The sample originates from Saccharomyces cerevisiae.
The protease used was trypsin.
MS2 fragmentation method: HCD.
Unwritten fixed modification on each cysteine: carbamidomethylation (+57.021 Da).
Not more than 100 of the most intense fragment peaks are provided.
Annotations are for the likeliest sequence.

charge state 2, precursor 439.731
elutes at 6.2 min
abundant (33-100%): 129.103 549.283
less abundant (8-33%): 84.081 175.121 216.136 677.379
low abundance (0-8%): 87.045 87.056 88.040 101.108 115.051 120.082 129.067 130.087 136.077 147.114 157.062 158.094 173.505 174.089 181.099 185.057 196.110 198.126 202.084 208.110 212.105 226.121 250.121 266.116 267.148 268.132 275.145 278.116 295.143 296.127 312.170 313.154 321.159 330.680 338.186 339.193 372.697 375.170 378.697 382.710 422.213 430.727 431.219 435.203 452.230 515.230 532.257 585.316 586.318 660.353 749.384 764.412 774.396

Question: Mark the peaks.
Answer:
m/z 175.121: y1 +R
m/z 338.186: y2 +Y
m/z 452.230: y3 +N
m/z 549.283: y4 +P
m/z 275.145: y4^2
m/z 677.379: y5 +K
m/z 339.193: y5^2
m/z 764.412: y6 +S
m/z 382.710: y6^2
m/z 202.084: b2 +NS
m/z 158.094: y1-NH3
m/z 321.159: y2-NH3
m/z 435.203: y3-NH3
m/z 532.257: y4-NH3
m/z 660.353: y5-NH3
m/z 330.680: y5-NH3^2
m/z 185.057: b2-NH3
m/z 312.170: b3-H2O
m/z 313.154: b3-NH3
m/z 87.056: a1
m/z 174.089: a2
m/z 430.727: precursor-H2O^2
m/z 431.219: precursor-NH3^2
m/z 198.126: internal SK-H2O
m/z 212.105: internal PN
m/z 216.136: internal SK
m/z 250.121: internal NY-CO
m/z 278.116: internal NY
m/z 375.170: internal PNY
m/z 84.081: imm. K-NH3
m/z 101.108: imm. K
m/z 136.077: imm. Y

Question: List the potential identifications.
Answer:
- NSKPNYR 0.99

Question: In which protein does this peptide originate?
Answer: Transposon Ty1-DR6 Gag polyprotein (TY1A-DR6, P0CX70), residues 355 to 361 (shared; other genes: 45).

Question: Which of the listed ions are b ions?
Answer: b2.

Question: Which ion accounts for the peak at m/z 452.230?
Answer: The identity of the m/z 452.230 peak is y3: the last 3 residues (NYR), charge 1+.

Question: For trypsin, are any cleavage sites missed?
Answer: No, none.